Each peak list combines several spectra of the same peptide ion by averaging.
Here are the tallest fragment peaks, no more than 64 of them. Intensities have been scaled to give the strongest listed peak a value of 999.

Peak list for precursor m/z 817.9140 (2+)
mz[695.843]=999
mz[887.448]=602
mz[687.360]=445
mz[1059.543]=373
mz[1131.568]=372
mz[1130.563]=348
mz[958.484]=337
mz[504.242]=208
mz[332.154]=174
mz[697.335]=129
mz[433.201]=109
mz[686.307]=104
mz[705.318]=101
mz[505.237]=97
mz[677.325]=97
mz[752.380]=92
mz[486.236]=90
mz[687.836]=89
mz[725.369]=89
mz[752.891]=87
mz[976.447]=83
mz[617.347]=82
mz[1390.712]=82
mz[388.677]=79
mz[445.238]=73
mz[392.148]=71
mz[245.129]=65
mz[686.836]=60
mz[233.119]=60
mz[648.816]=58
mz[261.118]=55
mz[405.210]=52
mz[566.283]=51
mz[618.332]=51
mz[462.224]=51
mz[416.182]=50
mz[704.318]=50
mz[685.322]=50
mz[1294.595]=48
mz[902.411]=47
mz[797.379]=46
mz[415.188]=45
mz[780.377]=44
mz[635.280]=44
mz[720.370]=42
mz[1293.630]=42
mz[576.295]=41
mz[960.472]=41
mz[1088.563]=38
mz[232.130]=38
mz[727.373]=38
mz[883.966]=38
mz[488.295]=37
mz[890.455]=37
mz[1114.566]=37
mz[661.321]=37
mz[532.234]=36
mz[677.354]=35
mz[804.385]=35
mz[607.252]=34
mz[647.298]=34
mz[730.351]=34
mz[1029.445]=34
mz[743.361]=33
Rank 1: MLPYATAAEAEAALGR (99%)
Elemental formula: C71H115N19O23S | Calculated monoisotopic mass: 1633.8134 Da | Explained intensity: 67% | Cleavages seen: 8 of 15 | Order not fixed by the main ion series: A8-E9, A10-R16
Peak identities: {"b2": 245.129, "int(PY)": 261.118, "int(PYA)": 332.154, "int(PYAT)": 433.201, "int(LPYA)": 445.238, "int(PYATA)": 504.242, "b4": 505.237, "b6": 677.325, "y14-H2O 2+": 686.836, "y7": 687.360, "y14 2+": 695.843, "b7-H2O": 730.351, "y15 2+": 752.380, "y15 2+ M+1": 752.891, "y9": 887.448, "y10": 958.484, "y11": 1059.543, "y12": 1130.563, "y12 M+1": 1131.568, "y13": 1293.630, "y14": 1390.712}

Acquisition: The origin of the sample is Zea mays. For these spectra the fragmentation method was CID.